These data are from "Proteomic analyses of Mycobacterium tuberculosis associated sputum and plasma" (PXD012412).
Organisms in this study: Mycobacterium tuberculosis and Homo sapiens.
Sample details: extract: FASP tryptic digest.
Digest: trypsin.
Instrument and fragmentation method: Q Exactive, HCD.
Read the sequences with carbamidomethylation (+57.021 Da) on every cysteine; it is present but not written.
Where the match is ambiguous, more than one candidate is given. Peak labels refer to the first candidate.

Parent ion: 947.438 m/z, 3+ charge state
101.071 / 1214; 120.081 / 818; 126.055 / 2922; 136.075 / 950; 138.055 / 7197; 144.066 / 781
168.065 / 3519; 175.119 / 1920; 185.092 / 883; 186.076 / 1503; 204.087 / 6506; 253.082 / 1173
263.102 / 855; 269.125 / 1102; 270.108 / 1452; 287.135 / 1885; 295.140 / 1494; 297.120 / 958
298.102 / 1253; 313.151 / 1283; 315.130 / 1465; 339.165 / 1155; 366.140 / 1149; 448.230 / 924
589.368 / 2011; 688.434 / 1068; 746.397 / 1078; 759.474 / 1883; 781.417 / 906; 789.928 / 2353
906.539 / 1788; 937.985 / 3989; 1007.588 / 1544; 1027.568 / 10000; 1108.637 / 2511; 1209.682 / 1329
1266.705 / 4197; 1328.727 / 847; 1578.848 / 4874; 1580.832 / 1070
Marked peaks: no ion series assigned
Possible peptides: unassigned
Measured neutral mass: 2839.292 Da